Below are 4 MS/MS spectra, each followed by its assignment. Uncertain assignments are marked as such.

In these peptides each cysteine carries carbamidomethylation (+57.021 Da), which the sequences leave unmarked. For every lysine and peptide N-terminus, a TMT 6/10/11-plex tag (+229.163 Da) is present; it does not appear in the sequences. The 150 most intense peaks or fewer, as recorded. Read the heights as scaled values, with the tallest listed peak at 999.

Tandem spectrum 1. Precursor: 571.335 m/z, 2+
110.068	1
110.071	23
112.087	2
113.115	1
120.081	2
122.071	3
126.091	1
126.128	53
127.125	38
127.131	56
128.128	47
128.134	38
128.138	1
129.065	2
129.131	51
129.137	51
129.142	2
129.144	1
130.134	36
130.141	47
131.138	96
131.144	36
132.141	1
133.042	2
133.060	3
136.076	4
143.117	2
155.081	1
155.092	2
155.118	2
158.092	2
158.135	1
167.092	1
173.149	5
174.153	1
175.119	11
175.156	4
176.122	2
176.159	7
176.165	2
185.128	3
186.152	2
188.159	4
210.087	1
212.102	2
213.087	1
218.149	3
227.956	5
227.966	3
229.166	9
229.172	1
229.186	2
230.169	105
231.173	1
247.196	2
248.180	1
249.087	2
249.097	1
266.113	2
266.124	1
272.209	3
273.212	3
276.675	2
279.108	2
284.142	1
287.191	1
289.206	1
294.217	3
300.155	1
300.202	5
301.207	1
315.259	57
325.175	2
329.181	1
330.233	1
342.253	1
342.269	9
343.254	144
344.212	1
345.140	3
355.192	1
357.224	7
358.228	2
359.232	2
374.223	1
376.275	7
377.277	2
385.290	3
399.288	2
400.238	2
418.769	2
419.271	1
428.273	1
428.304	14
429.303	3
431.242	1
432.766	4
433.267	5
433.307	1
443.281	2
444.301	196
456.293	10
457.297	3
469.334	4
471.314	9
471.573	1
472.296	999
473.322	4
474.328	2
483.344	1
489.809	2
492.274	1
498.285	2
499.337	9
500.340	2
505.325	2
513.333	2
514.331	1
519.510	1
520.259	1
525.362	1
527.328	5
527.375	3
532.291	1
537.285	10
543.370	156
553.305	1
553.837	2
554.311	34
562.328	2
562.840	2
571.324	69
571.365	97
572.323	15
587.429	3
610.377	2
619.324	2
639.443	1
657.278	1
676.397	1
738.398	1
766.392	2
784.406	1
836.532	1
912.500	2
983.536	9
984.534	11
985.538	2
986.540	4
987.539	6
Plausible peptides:
1. GSGTSFK (confidence 0.60)
2. anything else (confidence 0.40)
Identified fragments: tag ion 230.169, reporter 131.138, reporter 127.131, reporter 126.128, reporter 129.131, reporter 129.137, reporter 130.141, reporter 128.128, reporter 128.134, reporter 127.125, reporter 131.144, reporter 130.134, y1 376.275, immonium F 120.081, b5 619.324, b6 766.392, y3 610.377, precursor-H2O++ 562.328, reporter 129.142, y1 13C 377.277, b1 287.191, tag ion 13C 231.173, b2 374.223, b3 431.242, reporter 13C 132.141, reporter 129.144, a6 738.398, b4 532.291, reporter 128.138

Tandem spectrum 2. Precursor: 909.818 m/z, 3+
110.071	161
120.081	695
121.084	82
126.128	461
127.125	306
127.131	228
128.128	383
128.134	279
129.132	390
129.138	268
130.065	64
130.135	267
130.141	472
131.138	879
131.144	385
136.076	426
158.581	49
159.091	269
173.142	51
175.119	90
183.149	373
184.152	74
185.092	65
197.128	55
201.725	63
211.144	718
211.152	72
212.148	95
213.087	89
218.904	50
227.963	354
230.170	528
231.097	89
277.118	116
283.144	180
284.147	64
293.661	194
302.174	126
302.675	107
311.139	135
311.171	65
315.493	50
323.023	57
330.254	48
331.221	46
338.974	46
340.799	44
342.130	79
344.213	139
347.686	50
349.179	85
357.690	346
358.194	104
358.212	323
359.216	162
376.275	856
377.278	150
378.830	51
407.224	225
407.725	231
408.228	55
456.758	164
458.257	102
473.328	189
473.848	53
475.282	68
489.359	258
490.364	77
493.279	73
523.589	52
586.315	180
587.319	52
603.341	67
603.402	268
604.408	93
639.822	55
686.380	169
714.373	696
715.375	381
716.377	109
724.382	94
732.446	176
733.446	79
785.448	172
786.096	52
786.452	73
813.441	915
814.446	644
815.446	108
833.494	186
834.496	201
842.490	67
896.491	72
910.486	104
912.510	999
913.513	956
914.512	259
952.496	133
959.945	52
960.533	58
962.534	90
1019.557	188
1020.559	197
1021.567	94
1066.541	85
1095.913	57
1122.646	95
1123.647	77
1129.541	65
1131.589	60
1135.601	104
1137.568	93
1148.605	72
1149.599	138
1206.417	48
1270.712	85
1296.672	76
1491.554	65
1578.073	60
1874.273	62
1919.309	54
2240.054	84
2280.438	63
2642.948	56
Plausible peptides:
1. NNQQVVPLFYFEGETENLK (confidence 0.99)
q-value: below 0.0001
Residues whose order the peaks leave open: P7-L8, F9-F11
Identified fragments: b6 912.510, b6 13C 913.513, b5 813.441, reporter 131.138, y1 376.275, int PL 211.144, b4 714.373, immonium F 120.081, b5 13C 814.446, tag ion 230.170, reporter 130.141, reporter 126.128, immonium Y 136.076, reporter 129.132, reporter 131.144, reporter 128.128, b4 13C 715.375, int PL-CO 183.149, y4-NH3++ 358.212, reporter 127.125, reporter 128.134, y3 603.402, reporter 129.138, reporter 130.135, b6 13C2 914.512, y2 489.359, reporter 127.131, y7 13C 1020.559, y7 1019.557, y5 833.494, int FY-CO 283.144, b3 586.315, y4 732.446, a5 785.448, a4 686.380, y1 13C 377.278, b1 344.213, int FY 311.139, int FE 277.118, b4 13C2 716.377, b5 13C2 815.446, y17++ 1135.601, b2 458.257, b8 1122.646, int PL 13C 212.148, y7 13C2 1021.567, y3 13C 604.408, y6 962.534, int ET 231.097, int ET-H2O 213.087, immonium F 13C 121.084, y4 13C 733.446, b8 13C 1123.647, y2 13C 490.364, int PL-CO 13C 184.152, a5 13C 786.452, y8 1148.605, int FY-CO 13C 284.147, y9-NH3++ 639.822, int VP 197.128, b3 13C 587.319

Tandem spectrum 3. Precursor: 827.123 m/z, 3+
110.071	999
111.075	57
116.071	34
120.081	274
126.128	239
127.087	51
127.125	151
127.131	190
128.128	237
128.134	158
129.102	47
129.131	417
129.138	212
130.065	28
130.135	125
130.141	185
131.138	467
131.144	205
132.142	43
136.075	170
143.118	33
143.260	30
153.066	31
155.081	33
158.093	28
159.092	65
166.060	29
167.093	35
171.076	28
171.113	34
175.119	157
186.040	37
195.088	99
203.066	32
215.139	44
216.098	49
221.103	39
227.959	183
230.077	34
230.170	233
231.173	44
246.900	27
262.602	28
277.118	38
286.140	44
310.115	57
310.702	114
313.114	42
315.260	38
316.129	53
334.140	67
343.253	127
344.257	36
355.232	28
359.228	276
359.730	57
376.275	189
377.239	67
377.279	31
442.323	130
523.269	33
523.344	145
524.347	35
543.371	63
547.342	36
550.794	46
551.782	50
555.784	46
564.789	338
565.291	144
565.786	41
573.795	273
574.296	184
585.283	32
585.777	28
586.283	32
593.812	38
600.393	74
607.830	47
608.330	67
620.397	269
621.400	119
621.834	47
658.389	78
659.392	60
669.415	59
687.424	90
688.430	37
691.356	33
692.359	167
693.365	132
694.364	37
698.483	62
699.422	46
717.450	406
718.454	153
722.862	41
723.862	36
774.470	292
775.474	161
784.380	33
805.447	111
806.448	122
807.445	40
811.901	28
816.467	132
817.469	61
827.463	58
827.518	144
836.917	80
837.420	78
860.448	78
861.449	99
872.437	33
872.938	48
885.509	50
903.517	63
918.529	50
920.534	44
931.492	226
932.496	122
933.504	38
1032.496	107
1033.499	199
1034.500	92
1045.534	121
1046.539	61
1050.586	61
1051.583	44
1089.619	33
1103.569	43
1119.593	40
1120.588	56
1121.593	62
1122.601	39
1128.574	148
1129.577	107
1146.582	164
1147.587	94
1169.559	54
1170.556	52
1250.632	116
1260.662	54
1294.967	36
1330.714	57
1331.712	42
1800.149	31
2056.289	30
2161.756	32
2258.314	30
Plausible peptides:
1. IVTGSEDNTIAVFEGPPFK (confidence 0.99)
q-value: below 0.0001
Residues whose order the peaks leave open: I10-A11
Identified fragments: reporter 131.138, reporter 129.131, y4 717.450, y5 774.470, y4++ 359.228, immonium F 120.081, y3 620.397, reporter 126.128, reporter 128.128, tag ion 230.170, b7 931.492, reporter 129.138, reporter 131.144, reporter 127.131, y1 376.275, reporter 130.141, b9 1146.582, y5 13C 775.474, reporter 128.134, y4 13C 718.454, reporter 127.125, b9-H2O 1128.574, y2 523.344, b6 816.467, b2 442.323, b1 343.253, reporter 130.135, b7 13C 932.496, b8 1045.534, y3 13C 621.400, y3++ 310.702, b9-H2O 13C 1129.577, b9 13C 1147.587, b5 687.424, y10-H2O++ 658.389, b4 600.393, int FEG 334.140, b3 543.371, y6 903.517, b8 13C 1046.539, b6 13C 817.469, y7 1050.586, b5-H2O 669.415, y4++ 13C 359.730, b11 1330.714, int FEG-H2O 316.129, y6-H2O 885.509, y7 13C 1051.583, tag ion 13C 231.173, reporter 13C 132.142, b11 13C 1331.712, b7 13C2 933.504, a1 315.260, b5 13C 688.430, b1 13C 344.257, y2 13C 524.347, y1 13C 377.279

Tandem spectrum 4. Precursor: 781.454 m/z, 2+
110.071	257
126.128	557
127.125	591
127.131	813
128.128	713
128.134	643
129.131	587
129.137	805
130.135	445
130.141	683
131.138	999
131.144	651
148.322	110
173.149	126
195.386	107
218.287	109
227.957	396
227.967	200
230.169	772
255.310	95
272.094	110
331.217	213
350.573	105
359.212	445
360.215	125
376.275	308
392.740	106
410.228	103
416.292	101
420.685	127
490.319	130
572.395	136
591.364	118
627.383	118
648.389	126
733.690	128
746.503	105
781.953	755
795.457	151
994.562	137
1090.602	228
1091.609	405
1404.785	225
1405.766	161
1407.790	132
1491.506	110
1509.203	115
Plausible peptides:
1. ELPPTFGGGTK (confidence 0.99)
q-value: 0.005
Residues whose order the peaks leave open: P3-T5, G8-T10
Identified fragments: reporter 131.138, reporter 127.131, reporter 129.137, tag ion 230.169, reporter 128.128, reporter 130.141, reporter 131.144, reporter 128.134, reporter 127.125, reporter 129.131, reporter 126.128, reporter 130.135, b1 359.212, y1 376.275, y9 1090.602, a1 331.217, y6 795.457, y5 648.389, b1 13C 360.215, y4 591.364

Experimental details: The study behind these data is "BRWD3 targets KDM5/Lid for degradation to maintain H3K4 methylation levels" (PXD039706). Biological source: Drosophila melanogaster. Experimental condition: material: embryos; time: 18-24 h after egg laying; extract: anti-HA immunoprecipitation; mixed conditions: BRWD3-HA IP and Oregon-R control IP, 3 replicates each. Digestion: trypsin. MS instrument: Orbitrap Fusion | fragmentation: HCD.